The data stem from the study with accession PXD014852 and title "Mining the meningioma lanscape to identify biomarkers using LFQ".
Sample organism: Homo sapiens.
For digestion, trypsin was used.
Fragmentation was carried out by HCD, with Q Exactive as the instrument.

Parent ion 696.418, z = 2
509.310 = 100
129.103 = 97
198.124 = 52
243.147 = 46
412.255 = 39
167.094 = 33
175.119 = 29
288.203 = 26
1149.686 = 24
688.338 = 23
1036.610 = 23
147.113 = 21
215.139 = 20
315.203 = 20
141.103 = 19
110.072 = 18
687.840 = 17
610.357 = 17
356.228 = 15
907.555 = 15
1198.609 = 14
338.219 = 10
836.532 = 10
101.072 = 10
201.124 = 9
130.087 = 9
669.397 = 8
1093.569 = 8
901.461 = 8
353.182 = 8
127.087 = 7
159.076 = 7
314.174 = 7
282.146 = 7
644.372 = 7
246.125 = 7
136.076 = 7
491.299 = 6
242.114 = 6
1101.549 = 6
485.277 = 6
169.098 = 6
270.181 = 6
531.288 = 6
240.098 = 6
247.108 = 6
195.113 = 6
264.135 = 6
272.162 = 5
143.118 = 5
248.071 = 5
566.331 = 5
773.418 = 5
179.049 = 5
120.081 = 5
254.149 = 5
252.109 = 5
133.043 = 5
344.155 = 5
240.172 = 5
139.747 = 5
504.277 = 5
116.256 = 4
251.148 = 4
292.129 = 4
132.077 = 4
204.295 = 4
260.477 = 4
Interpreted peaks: 147.113 [y1 +K] | 315.203 [y3 +PA] | 412.255 [y4 +P] | 509.310 [y5 +P] | 610.357 [y6 +T] | 836.532 [y8 +II] | 907.555 [y9 +A] | 1036.610 [y10 +E] | 1149.686 [y11 +L] | 243.147 [b2 +(cam)-GK] | 356.228 [b3 +L] | 485.277 [b4 +E] | 669.397 [b6 +AI] | 129.103 [y1-18] | 130.087 [y1-17] | 201.124 [y2-17] | 566.331 [y11-18(2+)] | 338.219 [b3-18] | 314.174 [int(LEA)]
Best hit: (cam)-GKLEAIITPPPAK
Confidence: 70%
Also possible: none found